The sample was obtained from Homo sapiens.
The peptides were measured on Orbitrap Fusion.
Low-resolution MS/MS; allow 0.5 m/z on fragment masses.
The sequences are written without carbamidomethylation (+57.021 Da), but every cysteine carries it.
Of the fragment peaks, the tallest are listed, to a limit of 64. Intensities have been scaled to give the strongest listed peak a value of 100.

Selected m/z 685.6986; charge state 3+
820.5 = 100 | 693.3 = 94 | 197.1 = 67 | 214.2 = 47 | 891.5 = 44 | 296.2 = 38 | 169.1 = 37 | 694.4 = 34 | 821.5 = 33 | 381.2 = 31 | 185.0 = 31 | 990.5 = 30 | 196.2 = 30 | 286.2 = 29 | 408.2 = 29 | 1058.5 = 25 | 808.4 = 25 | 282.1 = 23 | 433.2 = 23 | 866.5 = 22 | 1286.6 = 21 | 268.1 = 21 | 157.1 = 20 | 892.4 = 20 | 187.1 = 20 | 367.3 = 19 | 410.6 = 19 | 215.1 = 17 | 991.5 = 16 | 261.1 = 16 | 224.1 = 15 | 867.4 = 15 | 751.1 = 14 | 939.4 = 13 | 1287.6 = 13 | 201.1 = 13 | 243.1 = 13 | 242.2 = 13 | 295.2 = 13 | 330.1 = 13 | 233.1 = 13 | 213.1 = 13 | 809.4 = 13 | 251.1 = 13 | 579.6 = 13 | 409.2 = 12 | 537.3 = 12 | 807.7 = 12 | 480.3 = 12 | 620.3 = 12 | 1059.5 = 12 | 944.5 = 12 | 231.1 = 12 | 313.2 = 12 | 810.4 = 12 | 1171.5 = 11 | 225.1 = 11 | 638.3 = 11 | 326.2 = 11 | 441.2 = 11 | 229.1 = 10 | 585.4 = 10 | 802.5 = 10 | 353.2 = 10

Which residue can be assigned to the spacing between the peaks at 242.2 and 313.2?
The residue matching the gap of 71.0 is alanine (A), residue mass 71.0.

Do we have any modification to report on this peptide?
Yes (a heavy SILAC label on K11 and a heavy SILAC label on K17).

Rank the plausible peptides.
QLALETIDINK[+8.0142]DPYFMK[+8.0142] - 0.99

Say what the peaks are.
| m/z | ion |
|---|---|
| 286.2 | y2 +MK[+8.0142] |
| 433.2 | y3 +F |
| 693.3 | y5 +PY |
| 808.4 | y6 +D |
| 944.5 | y7 +K[+8.0142] |
| 1058.5 | y8 +N |
| 1171.5 | y9 +I |
| 1286.6 | y10 +D |
| 751.1 | y12^2 +TI |
| 242.2 | b2 +QL |
| 313.2 | b3 +A |
| 268.1 | y2-18 |
| 224.1 | b2-18 |
| 295.2 | b3-18 |
| 296.2 | b3-17 |
| 408.2 | b4-18 |
| 537.3 | b5-18 |
| 638.3 | b6-18 |
| 866.5 | b8-18 |
| 214.2 | a2 |
| 694.4 | y5+i |
| 809.4 | y6+i |
| 867.4 | b8-18+i |
| 1059.5 | y8+i |
| 1287.6 | y10+i |

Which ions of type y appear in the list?
y2, y3, y5, y6, y7, y8, y9, y10 and y12.

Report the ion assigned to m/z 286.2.
It is y2 at m/z 286.2: the last 2 residues (MK), charge 1+.

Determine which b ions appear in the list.
b2 and b3.